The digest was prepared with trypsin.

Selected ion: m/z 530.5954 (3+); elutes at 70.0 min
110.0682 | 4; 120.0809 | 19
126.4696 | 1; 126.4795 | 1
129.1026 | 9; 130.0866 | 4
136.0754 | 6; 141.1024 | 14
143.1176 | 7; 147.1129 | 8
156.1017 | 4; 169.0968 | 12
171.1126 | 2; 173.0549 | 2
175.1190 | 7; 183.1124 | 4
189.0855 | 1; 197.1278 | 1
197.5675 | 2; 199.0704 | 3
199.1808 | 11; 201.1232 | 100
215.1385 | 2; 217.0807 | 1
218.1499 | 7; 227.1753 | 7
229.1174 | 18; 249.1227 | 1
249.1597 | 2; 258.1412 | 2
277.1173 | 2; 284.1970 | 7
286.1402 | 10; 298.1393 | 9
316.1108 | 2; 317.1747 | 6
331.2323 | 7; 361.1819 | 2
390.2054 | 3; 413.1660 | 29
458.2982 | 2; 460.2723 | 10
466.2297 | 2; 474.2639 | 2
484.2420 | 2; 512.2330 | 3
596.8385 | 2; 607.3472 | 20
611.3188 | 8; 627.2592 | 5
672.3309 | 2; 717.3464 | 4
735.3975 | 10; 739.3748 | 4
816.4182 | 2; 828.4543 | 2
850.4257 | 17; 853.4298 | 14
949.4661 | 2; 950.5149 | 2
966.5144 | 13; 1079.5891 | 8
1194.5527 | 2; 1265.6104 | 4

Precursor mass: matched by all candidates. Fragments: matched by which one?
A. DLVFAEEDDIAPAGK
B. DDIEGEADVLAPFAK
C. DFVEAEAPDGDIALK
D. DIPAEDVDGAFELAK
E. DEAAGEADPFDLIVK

DIPAEDVDGAFELAK, choice D.

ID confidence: 0.99
Fragment matches: {"120.0809": "Imm-F", "129.1026": "y1-H2O", "130.0866": "y1-NH3", "141.1024": "internal-PA-CO", "147.1129": "y1", "169.0968": "internal-PA", "173.0549": "internal-DG", "201.1232": "a2", "218.1499": "y2", "229.1174": "b2", "249.1227": "internal-FE-CO", "277.1173": "internal-FE", "298.1393": "internal-PAE", "316.1108": "internal-AED", "331.2323": "y3", "413.1660": "internal-PAED", "460.2723": "y4", "512.2330": "internal-PAEDV", "607.3472": "y5", "627.2592": "internal-PAEDVD", "672.3309": "y13-H2O(2+)", "735.3975": "y7", "850.4257": "y8"}